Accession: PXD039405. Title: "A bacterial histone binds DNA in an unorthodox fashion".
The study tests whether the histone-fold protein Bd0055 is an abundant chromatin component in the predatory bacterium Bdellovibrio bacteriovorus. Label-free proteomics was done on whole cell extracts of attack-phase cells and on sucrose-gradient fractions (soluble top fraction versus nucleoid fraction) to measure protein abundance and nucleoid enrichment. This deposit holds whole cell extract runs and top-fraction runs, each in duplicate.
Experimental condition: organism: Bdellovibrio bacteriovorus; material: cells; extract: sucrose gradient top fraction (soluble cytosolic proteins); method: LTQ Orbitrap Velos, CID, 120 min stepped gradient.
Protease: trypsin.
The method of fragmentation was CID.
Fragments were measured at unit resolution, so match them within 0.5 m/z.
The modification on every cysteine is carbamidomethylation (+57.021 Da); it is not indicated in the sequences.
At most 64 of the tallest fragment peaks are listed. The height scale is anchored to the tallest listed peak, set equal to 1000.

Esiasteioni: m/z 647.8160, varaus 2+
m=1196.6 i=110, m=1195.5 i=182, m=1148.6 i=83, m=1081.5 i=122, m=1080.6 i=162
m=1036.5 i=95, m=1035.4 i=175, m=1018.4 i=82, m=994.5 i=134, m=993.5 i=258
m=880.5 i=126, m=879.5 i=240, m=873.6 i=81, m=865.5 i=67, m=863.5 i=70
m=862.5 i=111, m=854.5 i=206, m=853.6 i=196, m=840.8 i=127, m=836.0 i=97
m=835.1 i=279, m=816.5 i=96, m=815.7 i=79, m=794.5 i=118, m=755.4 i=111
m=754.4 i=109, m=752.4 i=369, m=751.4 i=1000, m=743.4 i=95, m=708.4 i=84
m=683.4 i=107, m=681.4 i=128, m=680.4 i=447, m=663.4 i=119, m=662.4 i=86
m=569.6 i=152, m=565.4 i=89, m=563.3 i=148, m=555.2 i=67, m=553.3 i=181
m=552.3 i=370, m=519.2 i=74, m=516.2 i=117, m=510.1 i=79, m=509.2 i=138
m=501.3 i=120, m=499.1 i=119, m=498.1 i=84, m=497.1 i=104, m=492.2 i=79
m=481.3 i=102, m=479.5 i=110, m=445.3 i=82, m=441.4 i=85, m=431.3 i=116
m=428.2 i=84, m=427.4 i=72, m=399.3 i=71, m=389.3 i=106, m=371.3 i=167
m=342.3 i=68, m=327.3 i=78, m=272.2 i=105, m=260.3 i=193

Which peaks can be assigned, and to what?
260.3 -> y2+ | 389.3 -> y3+ | 552.3 -> y4+ | 680.4 -> y5+ | 751.4 -> y6+ | 879.5 -> y7+ | 993.5 -> y8+ | 1080.6 -> y9+ | 1195.5 -> y10+ | 743.4 -> b7+ | 1035.4 -> b9+ | 1148.6 -> b10+ | 371.3 -> y3-H2O+ | 662.4 -> y5-H2O+ | 663.4 -> y5-NH3+ | 862.5 -> y7-NH3+ | 399.3 -> b4-NH3+ | 1018.4 -> b9-NH3+ | 553.3 -> y4+ iso1 | 681.4 -> y5+ iso1 | 752.4 -> y6+ iso1 | 863.5 -> y7-NH3+ iso1 | 880.5 -> y7+ iso1 | 994.5 -> y8+ iso1 | 1036.5 -> b9+ iso1 | 1081.5 -> y9+ iso1 | 1196.6 -> y10+ iso1

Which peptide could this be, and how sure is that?
  VDSNQAQYELK | 99%

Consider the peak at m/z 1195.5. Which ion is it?
The peak at m/z 1195.5 is assigned to y10+, which represents the last 10 residues (DSNQAQYELK), charge 1+.

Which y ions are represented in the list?
y2, y3, y4, y5, y6, y7, y8, y9 and y10.

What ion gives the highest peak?
The ion at m/z 751.4 is y6+, corresponding to the last 6 residues (AQYELK), charge 1+.

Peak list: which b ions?
b7, b9 and b10.